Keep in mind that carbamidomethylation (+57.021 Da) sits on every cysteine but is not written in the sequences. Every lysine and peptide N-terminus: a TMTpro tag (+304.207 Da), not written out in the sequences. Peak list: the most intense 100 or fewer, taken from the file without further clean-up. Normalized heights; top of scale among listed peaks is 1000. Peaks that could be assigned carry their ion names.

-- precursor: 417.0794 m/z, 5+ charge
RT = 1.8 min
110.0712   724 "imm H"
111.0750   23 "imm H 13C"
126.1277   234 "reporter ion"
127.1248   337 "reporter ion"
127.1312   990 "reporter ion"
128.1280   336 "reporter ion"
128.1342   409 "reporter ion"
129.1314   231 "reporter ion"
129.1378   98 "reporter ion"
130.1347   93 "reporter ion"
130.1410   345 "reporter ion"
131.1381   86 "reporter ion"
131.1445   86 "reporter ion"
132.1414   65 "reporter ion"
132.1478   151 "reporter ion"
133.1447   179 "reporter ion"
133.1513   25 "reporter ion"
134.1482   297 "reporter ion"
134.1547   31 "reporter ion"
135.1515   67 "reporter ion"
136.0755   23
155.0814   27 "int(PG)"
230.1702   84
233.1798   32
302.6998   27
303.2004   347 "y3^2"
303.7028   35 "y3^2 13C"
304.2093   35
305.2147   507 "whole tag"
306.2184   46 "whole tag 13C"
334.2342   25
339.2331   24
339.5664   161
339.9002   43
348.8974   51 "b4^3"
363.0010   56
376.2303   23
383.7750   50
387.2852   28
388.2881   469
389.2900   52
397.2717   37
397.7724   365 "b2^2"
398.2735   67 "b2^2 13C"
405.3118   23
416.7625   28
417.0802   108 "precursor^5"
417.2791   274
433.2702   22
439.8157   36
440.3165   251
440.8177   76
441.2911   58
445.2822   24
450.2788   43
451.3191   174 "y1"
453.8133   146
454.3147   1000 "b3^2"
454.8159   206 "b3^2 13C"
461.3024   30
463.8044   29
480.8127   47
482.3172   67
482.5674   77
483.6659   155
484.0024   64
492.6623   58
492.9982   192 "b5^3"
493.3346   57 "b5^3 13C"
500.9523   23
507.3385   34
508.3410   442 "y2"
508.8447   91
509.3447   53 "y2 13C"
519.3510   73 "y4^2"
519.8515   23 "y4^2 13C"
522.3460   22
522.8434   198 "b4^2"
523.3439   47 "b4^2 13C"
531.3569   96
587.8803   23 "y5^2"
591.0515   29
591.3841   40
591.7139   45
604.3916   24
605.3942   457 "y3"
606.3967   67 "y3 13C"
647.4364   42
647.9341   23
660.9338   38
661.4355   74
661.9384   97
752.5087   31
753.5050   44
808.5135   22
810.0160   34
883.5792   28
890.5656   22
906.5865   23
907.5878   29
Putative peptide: GKLHKPGK
How sure: 0.99
Modified residues: only the fixed ones
Molecular formula: C71[13C]28H169N17[15N]8O21
Theoretical neutral mass: 2080.3627 Da
Bond coverage: 6 of 7
Taxon: Homo sapiens
Precursor neutral mass: 2080.361 Da

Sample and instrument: The sample was prepared from Homo sapiens. Conditions of this sample: run type: fraction series; material: spinal cord tissue; extract: high-pH reversed-phase peptide fraction; fraction: 55. Proteins were digested with trypsin. MS/MS on Orbitrap Astral, fragmentation by HCD.